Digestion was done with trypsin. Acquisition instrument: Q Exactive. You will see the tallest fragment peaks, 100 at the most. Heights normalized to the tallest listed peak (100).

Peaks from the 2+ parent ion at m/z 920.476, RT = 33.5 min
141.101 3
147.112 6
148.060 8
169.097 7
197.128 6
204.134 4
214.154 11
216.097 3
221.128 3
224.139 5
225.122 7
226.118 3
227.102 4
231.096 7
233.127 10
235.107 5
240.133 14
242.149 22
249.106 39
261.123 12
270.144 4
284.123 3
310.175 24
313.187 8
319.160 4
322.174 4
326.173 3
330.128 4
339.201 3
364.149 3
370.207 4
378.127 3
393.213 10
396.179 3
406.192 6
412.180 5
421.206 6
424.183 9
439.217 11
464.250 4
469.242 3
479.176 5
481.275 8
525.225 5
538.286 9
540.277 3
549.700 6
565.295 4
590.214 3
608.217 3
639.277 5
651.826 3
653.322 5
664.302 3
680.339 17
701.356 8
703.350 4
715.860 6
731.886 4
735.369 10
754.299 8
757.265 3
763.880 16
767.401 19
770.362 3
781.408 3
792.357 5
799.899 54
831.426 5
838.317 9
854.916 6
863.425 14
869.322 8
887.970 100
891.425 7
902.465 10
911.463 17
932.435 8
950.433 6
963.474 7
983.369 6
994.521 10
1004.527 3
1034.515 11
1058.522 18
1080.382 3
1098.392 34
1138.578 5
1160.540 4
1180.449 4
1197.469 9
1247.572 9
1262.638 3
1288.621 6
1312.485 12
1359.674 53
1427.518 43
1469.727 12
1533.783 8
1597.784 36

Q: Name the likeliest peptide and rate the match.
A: QLPAAPEVATSNAALSN(deam)GK [0.90]

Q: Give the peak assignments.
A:
799.899 y17(2+)
1359.674 y14
242.149 b2
680.339 y14(2+)
911.463 precursor-H2O(2+)
240.133 int. PAA
1034.515 y11
214.154 a2
393.213 b4-NH3
481.275 b5
963.474 y10
225.122 b2-NH3
715.860 y15(2+)
147.112 y1
406.192 y4
224.139 b2-H2O
322.174 b3-NH3
319.160 y3
565.295 int. PAAPEV
464.250 b5-NH3
204.134 y2
326.173 int. PEV
339.201 b3
Another precursor seems to contribute: IQAGPADKPM(ox)IYVEYK (2+, m/z 919.97): y2 310.175, b3 313.187, b4 370.207, y3 439.217, y4 538.286, b7 653.322, y8 1058.522, y12 1469.727, y14 1597.784